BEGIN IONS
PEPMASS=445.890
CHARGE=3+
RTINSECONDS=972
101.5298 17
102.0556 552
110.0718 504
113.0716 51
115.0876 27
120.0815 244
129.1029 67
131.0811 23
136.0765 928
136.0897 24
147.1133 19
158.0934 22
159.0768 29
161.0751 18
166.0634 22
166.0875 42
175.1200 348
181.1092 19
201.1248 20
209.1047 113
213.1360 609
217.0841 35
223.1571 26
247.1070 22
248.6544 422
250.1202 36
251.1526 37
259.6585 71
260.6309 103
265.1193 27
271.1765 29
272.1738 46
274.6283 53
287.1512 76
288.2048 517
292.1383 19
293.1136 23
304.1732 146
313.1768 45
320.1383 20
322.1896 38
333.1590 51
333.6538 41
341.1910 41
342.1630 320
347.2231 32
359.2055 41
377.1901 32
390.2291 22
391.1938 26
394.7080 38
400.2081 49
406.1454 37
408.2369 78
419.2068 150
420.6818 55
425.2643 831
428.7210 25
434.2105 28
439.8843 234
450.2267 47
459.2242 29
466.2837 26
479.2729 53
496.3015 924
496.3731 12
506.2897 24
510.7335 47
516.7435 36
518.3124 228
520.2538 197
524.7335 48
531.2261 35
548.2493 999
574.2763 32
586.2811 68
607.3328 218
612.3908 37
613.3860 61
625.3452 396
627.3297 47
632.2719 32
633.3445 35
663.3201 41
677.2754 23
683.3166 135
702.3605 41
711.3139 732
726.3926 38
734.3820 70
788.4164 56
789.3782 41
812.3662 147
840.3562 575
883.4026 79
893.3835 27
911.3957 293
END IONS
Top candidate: FRDEYEAHIR (prob. 99%)
Mods: none
Theoretical neutral mass: 1334.6367 Da
Matched intensity: 82%
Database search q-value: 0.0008
Peptide ends: one end was not made by the enzyme
Peak identities: 102.0556 (imm E) | 110.0718 (imm H) | 120.0815 (imm F) | 136.0765 (imm Y) | 158.0934 (y(1)-NH3) | 175.1200 (y(1)) | 181.1092 (int. AH-CO) | 209.1047 (int. AH) | 213.1360 (y(3)++) | 223.1571 (int. HI-CO) | 248.6544 (y(4)++) | 251.1526 (int. HI) | 265.1193 (int. EY-CO) | 271.1765 (y(2)-NH3) | 274.6283 (b(4)++) | 287.1512 (b(2)-NH3) | 288.2048 (y(2)) | 293.1136 (int. EY) | 313.1768 (y(5)++) | 322.1896 (int. AHI) | 394.7080 (y(6)++) | 408.2369 (y(3)-NH3) | 419.2068 (b(3)) | 420.6818 (b(6)++) | 425.2643 (y(3)) | 439.8843 (parent-H2O+++) | 450.2267 (y(7)-H2O++) | 479.2729 (y(4)-NH3) | 496.3015 (y(4)) | 516.7435 (y(8)++) | 520.2538 (a(4)) | 524.7335 (b(8)++) | 531.2261 (b(4)-NH3) | 548.2493 (b(4)) | 586.2811 (y(9)-NH3++) | 607.3328 (y(5)-H2O) | 625.3452 (y(5)) | 683.3166 (a(5)) | 711.3139 (b(5)) | 788.4164 (y(6)) | 812.3662 (a(6)) | 840.3562 (b(6)) | 883.4026 (a(7)) | 893.3835 (b(7)-H2O) | 911.3957 (b(7))

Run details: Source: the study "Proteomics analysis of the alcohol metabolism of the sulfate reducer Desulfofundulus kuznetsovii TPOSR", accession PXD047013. The origin of the sample is Desulfofundulus sp. TPOSR. Conditions of this sample: strain: TPOSR (DSM 110707); genome: GCF_011393055.1; material: cells; treatment: methanol (20 mM) as electron donor; time: mid-exponential phase. The proteins underwent trypsin digestion. Instrument: Orbitrap Exploris 480, HCD.